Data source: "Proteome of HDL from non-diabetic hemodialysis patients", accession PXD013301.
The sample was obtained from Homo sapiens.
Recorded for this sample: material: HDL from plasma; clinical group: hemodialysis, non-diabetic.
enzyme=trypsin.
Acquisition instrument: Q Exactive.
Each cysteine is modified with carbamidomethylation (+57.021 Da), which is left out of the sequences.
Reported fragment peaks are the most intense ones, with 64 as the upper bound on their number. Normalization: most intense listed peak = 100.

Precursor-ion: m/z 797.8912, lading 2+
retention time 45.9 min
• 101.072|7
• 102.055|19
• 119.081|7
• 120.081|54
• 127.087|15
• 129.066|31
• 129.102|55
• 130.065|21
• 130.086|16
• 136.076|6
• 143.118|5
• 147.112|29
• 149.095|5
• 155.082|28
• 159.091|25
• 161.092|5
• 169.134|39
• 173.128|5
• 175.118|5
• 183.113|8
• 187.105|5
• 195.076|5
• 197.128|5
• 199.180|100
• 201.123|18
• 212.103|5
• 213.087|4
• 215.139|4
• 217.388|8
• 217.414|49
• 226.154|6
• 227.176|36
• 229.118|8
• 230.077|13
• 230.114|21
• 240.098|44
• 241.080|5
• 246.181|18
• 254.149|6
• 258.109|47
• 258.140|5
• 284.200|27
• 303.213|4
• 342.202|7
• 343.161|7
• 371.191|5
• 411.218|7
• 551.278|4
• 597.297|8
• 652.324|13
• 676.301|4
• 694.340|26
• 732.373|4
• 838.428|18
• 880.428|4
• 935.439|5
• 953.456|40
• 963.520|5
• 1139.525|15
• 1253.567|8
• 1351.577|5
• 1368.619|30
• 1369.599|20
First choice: LLDNWDSVTST(-18.01)FSK, tentative, 40% / LLDNWDSVTSTFS(-18.01)K, doubtful, 20% / LLDNWDSVTS(-18.01)TFSK, doubtful, 20% / LLDNWDSVT(-18.01)STFSK, doubtful, 10%
Precursor neutral mass: 1593.768 Da
Fragment assignments, assuming the first:
120.081 → immonium F
129.102 → y1-H2O
130.086 → y1-NH3
147.112 → y1
159.091 → immonium W
199.180 → a2
227.176 → b2
342.202 → b3
343.161 → internal LDN
371.191 → internal VTST(-18.01)
551.278 → y5
652.324 → y6
676.301 → y12-NH3++
838.428 → y8
935.439 → y9-H2O
953.456 → y9
1139.525 → y10
1253.567 → y11
1351.577 → y12-NH3
1368.619 → y12